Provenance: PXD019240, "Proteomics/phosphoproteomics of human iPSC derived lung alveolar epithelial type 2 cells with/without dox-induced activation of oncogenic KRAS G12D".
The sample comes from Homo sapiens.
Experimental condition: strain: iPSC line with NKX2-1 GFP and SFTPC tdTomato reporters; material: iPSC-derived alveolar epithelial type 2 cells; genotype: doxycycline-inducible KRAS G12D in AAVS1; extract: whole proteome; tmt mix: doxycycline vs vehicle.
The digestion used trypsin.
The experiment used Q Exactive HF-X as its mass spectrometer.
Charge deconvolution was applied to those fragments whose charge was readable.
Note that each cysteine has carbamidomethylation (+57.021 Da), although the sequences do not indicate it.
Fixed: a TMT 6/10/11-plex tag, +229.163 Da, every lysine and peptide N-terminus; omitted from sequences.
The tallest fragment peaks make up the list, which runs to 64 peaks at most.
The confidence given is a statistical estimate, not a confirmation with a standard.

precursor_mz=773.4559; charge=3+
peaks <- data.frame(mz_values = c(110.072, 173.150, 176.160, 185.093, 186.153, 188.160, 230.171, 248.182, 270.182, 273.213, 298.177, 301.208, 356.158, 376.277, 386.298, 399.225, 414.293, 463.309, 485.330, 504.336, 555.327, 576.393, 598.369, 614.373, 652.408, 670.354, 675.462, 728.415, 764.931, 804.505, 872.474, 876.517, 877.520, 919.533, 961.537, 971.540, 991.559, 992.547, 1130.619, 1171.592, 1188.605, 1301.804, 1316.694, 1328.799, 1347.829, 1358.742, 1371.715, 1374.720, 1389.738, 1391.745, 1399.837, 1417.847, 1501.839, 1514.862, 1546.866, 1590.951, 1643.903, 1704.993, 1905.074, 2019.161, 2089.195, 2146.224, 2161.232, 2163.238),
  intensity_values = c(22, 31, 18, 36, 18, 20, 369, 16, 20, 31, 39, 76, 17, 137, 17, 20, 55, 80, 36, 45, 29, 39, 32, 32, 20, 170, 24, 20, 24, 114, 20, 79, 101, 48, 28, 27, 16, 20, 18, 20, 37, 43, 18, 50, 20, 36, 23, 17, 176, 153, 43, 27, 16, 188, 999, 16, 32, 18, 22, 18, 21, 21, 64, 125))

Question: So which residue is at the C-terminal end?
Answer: It is lysine (K).

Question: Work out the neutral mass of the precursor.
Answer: Result 2317.346 Da; calc: (m/z − 1.00728) × 3.

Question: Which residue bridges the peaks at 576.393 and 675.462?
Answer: The separation is 99.069, consistent with valine (V) at residue mass 99.068.

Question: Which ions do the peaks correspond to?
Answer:
y1 +K 376.277
y2 +S 463.309
y3 +I 576.393
y4 +V 675.462
y5 +E 804.505
y6 +N(+0.98) 919.533
y8 +KA 1347.829
y11 +SGV 1590.951
y12 +N 1704.993
y14 +AE 1905.074
b1 +A 301.208
b2 +L 414.293
b3 +A 485.330
b4 +E 614.373
b5 +N 728.415
b7 +SG 872.474
b8 +V 971.540
b9 +K 1328.799
b10 +A 1399.837
b11 +N(+0.98) 1514.862
b12 +E 1643.903
a1 273.213
a2 386.298
intact tag 230.171

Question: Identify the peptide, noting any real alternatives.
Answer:
- ALAENSGVKAN(+0.98)EVISK - secure, 99%

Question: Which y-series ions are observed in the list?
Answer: y1, y2, y3, y4, y5, y6, y8, y11, y12 and y14.

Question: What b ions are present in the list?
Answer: b1, b2, b3, b4, b5, b7, b8, b9, b10, b11 and b12.

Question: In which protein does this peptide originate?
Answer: T-complex protein 1 subunit theta (CCT8, P50990), residues 451 to 466.

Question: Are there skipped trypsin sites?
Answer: Yes; the enzyme missed 1, after K9.